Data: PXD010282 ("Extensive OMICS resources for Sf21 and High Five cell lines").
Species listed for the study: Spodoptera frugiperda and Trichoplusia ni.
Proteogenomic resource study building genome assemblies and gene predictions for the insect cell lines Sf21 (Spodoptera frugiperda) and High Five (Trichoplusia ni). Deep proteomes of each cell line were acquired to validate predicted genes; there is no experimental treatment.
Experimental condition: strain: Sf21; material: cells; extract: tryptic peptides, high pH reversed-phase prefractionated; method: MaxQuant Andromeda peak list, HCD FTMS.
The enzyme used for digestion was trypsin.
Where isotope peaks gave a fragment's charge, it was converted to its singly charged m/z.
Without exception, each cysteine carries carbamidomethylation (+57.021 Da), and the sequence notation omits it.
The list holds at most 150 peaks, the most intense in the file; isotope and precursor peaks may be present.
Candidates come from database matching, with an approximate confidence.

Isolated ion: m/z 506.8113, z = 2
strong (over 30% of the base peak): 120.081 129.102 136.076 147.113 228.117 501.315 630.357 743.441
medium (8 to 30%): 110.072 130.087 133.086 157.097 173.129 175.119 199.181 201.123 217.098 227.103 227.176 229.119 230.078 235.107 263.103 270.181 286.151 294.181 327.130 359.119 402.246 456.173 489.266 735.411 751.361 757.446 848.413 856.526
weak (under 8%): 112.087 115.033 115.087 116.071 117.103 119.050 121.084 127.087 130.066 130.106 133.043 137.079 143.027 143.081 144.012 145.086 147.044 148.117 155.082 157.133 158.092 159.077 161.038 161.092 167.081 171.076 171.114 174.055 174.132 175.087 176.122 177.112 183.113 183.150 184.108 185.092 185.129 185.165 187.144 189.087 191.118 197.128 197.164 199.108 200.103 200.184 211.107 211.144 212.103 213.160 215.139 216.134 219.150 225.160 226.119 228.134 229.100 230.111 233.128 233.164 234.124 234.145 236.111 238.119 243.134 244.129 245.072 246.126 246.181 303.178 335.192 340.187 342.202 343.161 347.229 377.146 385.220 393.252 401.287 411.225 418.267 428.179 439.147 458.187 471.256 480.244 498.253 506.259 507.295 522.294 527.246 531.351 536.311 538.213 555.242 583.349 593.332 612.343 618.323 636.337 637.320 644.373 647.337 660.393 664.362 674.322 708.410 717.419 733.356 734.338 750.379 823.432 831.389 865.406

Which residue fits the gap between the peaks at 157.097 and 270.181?
The gap amounts to 113.084; the matching residue is leucine or isoleucine (L/I) at residue mass 113.084.

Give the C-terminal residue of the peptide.
It is arginine (R).

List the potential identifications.
  GVLLEVVQR (secure, 99%)

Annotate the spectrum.
imm(R-NH3) = 112.087, a2 = 129.102, a2+i = 130.106, b2 = 157.097, y1-NH3 = 158.092, y1 = 175.119, y1+i = 176.122, b3 = 270.181, y2-NH3 = 286.151, y2 = 303.178, int(LEV) = 342.202, y3-NH3 = 385.220, y3 = 402.246, y4 = 501.315, y5-H2O = 612.343, y5 = 630.357, y6 = 743.441, y7 = 856.526